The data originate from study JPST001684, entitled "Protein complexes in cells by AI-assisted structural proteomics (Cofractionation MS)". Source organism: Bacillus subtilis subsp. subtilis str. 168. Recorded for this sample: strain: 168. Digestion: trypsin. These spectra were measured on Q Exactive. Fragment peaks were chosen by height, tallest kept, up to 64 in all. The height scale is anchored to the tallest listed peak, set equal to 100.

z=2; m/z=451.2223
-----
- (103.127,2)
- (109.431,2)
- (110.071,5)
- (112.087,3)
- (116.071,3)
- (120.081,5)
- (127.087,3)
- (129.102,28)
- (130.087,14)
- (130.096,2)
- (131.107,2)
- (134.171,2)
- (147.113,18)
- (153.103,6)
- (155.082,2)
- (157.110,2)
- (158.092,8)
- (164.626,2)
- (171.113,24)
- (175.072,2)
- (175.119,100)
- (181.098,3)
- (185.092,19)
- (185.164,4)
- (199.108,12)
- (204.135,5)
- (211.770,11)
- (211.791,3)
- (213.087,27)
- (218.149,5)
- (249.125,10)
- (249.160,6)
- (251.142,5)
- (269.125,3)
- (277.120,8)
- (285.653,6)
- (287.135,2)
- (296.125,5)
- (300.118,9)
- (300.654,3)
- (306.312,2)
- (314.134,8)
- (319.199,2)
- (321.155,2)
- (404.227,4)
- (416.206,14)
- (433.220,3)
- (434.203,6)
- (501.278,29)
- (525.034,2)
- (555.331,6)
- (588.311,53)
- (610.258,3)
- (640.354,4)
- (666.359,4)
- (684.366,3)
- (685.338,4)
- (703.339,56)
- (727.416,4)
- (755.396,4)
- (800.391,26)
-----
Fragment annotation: 175.119 = y1; 404.227 = y3; 501.278 = y4; 251.142 = y4^2; 588.311 = y5; 703.339 = y6; 800.391 = y7; 199.108 = b2; 314.134 = b3; 157.110 = y1-H2O; 158.092 = y1-NH3; 285.653 = y5-H2O^2; 181.098 = b2-H2O; 296.125 = b3-H2O; 171.113 = a2; 185.092 = internal-SP; 213.087 = internal-PD; 300.118 = internal-PDS; 112.087 = imm. R-NH3
Peptide matches:
1) TPDSPTQR | 99%
Mods: none; Protein: DNA ligase (ligA, O31498); Residues: 56-63; Stretches of unproven order: T6-Q7